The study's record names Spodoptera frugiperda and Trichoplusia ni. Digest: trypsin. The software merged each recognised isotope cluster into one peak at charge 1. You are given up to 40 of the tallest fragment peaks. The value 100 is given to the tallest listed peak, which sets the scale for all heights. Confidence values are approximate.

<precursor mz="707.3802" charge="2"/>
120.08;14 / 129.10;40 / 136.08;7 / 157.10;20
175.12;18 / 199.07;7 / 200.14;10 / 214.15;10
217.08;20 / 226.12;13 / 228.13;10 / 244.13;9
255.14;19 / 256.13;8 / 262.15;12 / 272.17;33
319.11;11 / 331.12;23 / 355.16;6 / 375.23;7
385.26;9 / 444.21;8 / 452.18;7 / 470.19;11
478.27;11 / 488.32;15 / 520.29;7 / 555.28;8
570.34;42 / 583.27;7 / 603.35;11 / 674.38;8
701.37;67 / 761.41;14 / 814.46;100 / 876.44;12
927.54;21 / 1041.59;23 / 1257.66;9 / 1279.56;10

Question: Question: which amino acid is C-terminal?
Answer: That is arginine (R).

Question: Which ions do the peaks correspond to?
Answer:
* 129.10 = a_2
* 157.10 = b_2
* 175.12 = y_1
* 199.07 = internal SE-H2O
* 200.14 = internal NI-CO
* 217.08 = internal SE
* 226.12 = b_3-H2O
* 228.13 = internal NI
* 244.13 = b_3
* 255.14 = y_2-NH3
* 272.17 = y_2
* 331.12 = internal SEN
* 355.16 = b_4-H2O
* 385.26 = y_3
* 444.21 = internal SENI
* 470.19 = b_5-NH3
* 570.34 = y_5
* 583.27 = b_6-NH3
* 701.37 = y_6
* 814.46 = y_7
* 927.54 = y_8
* 1041.59 = y_9
* 1257.66 = y_11

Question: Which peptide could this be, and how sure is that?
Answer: GVSENIIMGQLPR
Confidence: confident, 99%

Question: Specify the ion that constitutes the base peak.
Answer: Peak m/z 814.46 -> y_7: the last 7 residues (IMGQLPR), charge 1+.

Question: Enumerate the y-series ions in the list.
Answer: y1, y2, y3, y5, y6, y7, y8, y9 and y11.

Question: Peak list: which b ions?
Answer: b2 and b3.

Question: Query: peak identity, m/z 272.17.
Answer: The signal at m/z 272.17 corresponds to y_2, namely the last 2 residues (PR), charge 1+.